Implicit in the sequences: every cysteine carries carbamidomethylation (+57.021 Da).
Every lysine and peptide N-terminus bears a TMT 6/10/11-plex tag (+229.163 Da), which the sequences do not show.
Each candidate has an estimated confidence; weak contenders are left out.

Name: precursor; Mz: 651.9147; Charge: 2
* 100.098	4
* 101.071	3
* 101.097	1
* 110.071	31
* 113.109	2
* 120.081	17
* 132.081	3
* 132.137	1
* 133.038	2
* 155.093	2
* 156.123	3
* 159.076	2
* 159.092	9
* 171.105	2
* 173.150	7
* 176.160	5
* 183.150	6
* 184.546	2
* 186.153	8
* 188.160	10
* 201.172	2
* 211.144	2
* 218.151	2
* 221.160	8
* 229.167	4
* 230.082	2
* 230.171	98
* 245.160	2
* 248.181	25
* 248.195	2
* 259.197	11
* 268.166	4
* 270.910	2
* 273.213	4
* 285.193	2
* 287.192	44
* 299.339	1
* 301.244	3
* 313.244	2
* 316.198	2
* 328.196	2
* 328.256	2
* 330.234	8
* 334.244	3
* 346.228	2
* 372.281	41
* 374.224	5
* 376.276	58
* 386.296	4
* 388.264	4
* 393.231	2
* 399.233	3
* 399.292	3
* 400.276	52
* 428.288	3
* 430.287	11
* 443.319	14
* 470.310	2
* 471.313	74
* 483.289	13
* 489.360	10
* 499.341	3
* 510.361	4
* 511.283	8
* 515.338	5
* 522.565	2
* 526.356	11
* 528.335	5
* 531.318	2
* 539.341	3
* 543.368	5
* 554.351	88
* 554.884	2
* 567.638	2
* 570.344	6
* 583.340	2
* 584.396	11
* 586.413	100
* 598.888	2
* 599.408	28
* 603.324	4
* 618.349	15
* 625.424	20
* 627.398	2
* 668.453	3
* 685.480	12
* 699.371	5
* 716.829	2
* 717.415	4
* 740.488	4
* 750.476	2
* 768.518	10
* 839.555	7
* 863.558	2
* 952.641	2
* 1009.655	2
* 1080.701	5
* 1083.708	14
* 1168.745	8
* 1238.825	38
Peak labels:
  376.276 y1 +K
  489.360 y2 +L
  586.413 y3 +P
  685.480 y4 +V
  287.192 b1 +G
  400.276 b2 +L
  471.313 b3 +A
  618.349 b4 +M[Oxidation]
  717.415 b5 +V
  668.453 y4-NH3
  768.518 y5-CH4SO
  839.555 y6-CH4SO
  952.641 y7-CH4SO
  554.351 b4-CH4SO
  750.476 b6-CH4SO
  863.558 b7-CH4SO
  259.197 a1
  372.281 a2
  443.319 a3
  230.171 tag ion
Proposed peptide: GLAM[Oxidation]VPLK
Certainty: 0.99
Formula: C54[13C]8H109N11[15N]2O14S | Calculated mass: 1301.8147 Da | Bonds covered: 7 of 7 | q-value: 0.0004 | Protein: Aldehyde oxidase (AOX1, Q06278) | Residues: 1006-1013 | Species: Homo sapiens | Measured neutral mass: 1301.815 Da | Order not shown by the fragments: none

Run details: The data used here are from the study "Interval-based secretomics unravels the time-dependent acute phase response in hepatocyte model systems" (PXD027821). The specimen is from Homo sapiens. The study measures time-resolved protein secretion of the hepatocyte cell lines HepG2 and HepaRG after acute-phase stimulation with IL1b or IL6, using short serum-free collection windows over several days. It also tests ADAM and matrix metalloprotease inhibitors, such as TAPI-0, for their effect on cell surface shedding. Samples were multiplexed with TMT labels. The digest was prepared with trypsin. Instrument for these spectra: Q Exactive.